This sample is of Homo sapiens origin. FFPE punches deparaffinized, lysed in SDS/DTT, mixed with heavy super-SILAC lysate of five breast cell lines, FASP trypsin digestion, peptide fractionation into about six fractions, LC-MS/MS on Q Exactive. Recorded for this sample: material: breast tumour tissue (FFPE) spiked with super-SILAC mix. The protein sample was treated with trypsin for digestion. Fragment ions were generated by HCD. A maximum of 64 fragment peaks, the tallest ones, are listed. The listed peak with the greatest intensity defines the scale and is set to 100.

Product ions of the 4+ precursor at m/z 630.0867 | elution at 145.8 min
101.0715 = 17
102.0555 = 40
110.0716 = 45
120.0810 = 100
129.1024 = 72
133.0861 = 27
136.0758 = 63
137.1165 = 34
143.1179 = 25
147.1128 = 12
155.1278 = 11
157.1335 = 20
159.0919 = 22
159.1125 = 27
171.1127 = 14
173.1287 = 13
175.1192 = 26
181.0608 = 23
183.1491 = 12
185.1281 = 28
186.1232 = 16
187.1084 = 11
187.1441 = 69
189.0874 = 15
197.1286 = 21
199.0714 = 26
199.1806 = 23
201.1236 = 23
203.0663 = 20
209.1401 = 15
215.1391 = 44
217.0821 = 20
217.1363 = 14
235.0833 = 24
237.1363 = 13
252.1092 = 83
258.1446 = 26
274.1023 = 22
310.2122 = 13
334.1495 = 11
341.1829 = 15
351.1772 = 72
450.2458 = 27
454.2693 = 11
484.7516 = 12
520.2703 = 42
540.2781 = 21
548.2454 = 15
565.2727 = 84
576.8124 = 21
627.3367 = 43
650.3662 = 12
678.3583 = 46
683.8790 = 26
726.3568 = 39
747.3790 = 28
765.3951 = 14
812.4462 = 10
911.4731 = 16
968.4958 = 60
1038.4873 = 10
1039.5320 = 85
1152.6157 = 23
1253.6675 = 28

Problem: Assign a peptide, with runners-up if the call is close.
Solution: NHVVDISESGLITIAGGKWTTYR
Est. probability: 0.99
Alternatives: none close

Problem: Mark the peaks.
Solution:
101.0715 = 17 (?)
102.0555 = 40 (imm(E))
110.0716 = 45 (imm(H))
120.0810 = 100 (?)
129.1024 = 72 (?)
133.0861 = 27 (?)
136.0758 = 63 (imm(Y))
137.1165 = 34 (?)
143.1179 = 25 (int(GL-CO))
147.1128 = 12 (?)
155.1278 = 11 (?)
157.1335 = 20 (int(IA-CO))
159.0919 = 22 (imm(W))
159.1125 = 27 (?)
171.1127 = 14 (int(GL))
173.1287 = 13 (int(IS-CO))
175.1192 = 26 (y1)
181.0608 = 23 (?)
183.1491 = 12 (?)
185.1281 = 28 (int(IA))
186.1232 = 16 (int(GK))
187.1084 = 11 (?)
187.1441 = 69 (int(IT-CO))
189.0874 = 15 (int(SE-CO))
197.1286 = 21 (int(IT-H2O))
199.0714 = 26 (int(SE-H2O))
199.1806 = 23 (?)
201.1236 = 23 (int(IS))
203.0663 = 20 (?)
209.1401 = 15 (int(HV-CO))
215.1391 = 44 (int(IT))
217.0821 = 20 (int(SE))
217.1363 = 14 (?)
235.0833 = 24 (b2-NH3)
237.1363 = 13 (int(HV))
252.1092 = 83 (b2)
258.1446 = 26 (int(SGL))
274.1023 = 22 (int(ESG))
310.2122 = 13 (?)
334.1495 = 11 (b3-NH3)
341.1829 = 15 (?)
351.1772 = 72 (b3)
450.2458 = 27 (b4)
454.2693 = 11 (?)
484.7516 = 12 (y8(2+))
520.2703 = 42 (y9(2+))
540.2781 = 21 (y4)
548.2454 = 15 (b5-NH3)
565.2727 = 84 (b5)
576.8124 = 21 (y10(2+))
627.3367 = 43 (y11(2+))
650.3662 = 12 (a6)
678.3583 = 46 (b6)
683.8790 = 26 (y12(2+))
726.3568 = 39 (y5)
747.3790 = 28 (b7-H2O)
765.3951 = 14 (b7)
812.4462 = 10 (y15(2+))
911.4731 = 16 (y7)
968.4958 = 60 (y8)
1038.4873 = 10 (b10)
1039.5320 = 85 (y9)
1152.6157 = 23 (y10)
1253.6675 = 28 (y11)

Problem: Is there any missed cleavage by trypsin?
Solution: 1, namely after K18.

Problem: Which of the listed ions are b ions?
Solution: b2, b3, b4, b5, b6, b7 and b10.